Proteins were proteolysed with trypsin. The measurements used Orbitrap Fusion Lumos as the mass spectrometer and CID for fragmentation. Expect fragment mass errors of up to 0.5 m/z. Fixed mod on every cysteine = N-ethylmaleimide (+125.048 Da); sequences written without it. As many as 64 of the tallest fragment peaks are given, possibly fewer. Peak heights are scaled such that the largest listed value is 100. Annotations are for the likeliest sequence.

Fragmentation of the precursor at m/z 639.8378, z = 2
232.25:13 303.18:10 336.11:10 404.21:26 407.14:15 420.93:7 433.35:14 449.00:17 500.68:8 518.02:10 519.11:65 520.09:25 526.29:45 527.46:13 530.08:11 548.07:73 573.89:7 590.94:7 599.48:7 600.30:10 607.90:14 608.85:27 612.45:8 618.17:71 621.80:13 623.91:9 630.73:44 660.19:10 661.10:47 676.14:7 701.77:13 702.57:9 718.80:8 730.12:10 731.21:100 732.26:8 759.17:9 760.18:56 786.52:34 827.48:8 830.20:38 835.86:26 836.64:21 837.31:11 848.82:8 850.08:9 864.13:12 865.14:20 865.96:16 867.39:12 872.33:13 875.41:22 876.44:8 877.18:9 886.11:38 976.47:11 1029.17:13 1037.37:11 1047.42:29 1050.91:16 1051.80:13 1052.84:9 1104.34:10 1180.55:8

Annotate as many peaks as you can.
303.18 -> y3 +AGR, 404.21 -> y4 +T, 519.11 -> y5 +D, 618.17 -> y6 +V, 731.21 -> y7 +I, 830.20 -> y8 +V, 336.11 -> b3 +GYD, 449.00 -> b4 +L, 548.07 -> b5 +V, 661.10 -> b6 +I, 760.18 -> b7 +V, 875.41 -> b8 +D, 976.47 -> b9 +T, 1047.42 -> b10 +A, 1104.34 -> b11 +G, 530.08 -> b5-H2O, 420.93 -> a4, 630.73 -> parent-H2O++, 732.26 -> y7 M+1, 876.44 -> b8 M+1

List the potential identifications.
{"GYDLVIVDTAGR": 0.99}

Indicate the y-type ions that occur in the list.
y3, y4, y5, y6, y7 and y8.